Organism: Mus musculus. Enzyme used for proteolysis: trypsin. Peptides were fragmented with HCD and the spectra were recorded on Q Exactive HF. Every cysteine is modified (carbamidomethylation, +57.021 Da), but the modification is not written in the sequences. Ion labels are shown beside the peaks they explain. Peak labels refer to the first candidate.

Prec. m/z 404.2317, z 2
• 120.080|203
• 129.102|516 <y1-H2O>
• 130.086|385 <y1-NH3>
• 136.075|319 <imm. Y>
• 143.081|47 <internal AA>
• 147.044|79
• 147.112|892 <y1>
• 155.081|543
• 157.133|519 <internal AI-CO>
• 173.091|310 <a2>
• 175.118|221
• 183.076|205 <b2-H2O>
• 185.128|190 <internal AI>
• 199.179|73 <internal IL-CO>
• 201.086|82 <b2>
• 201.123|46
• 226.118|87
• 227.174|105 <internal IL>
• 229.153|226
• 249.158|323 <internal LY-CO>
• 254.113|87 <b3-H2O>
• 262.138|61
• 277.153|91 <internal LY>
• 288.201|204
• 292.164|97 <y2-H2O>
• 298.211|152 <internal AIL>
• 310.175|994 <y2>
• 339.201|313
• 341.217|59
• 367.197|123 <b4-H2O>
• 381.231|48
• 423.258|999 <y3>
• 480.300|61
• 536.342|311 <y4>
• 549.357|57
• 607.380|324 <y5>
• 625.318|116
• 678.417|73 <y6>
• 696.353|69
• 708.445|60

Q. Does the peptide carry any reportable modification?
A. No, none.

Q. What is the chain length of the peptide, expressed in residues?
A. The peptide has 7 residues.

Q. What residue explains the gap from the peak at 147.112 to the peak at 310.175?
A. Between the peaks lies a gap of 163.063, matching tyrosine (Y), for which the residue mass is 163.063.

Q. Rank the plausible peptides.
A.
- EAAILYK (prob. 99%)

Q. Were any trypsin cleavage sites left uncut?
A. Missed sites: 0.

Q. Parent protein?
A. Titin (Ttn, A2ASS6), residues 33725 to 33731.